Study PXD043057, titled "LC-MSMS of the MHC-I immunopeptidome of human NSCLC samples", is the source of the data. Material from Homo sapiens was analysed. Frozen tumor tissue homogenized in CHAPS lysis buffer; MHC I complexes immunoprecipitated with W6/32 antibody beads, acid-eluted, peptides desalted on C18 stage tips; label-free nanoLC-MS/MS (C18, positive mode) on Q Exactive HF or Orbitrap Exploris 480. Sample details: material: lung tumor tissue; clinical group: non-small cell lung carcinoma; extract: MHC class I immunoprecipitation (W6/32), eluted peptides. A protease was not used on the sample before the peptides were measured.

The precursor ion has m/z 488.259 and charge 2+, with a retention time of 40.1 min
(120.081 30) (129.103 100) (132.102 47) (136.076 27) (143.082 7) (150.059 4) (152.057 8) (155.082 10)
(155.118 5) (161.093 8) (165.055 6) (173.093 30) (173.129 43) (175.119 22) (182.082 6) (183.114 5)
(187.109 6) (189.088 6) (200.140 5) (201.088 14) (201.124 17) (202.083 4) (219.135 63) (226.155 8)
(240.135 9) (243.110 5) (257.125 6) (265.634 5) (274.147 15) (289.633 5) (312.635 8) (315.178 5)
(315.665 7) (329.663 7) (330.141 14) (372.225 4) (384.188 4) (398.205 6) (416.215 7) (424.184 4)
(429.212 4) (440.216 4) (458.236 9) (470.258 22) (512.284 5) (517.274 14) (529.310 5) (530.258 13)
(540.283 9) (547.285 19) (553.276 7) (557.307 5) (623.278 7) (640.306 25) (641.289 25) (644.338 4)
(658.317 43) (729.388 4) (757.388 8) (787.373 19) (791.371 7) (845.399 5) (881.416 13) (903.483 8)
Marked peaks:
y1+ +I	132.102
y2+ +S	219.135
b2+ +AE	201.088
b4+ +KS	416.215
b5+ +N	530.258
b5++	265.634
b6+ +Q	658.317
b6++	329.663
b7+ +V	757.388
y2-H2O+	201.124
b4-H2O+	398.205
b6-H2O+	640.306
b6-NH3+	641.289
a2+	173.093
a7+	729.388
internal SNQ	330.141
internal SNQV	429.212
internal KSNQ	458.236
Best hit: AEKSNQVSI 0.99
Chemical formula: C40H70N12O16; Calculated monoisotopic mass: 974.5033 Da; Bonds covered: 6 of 8; Protein match: Protein bicaudal C homolog 1 (BICC1, Q9H694); Species: Homo sapiens; Precursor neutral mass: 974.503 Da; Stretches of unproven order: A1-E2, K3-S4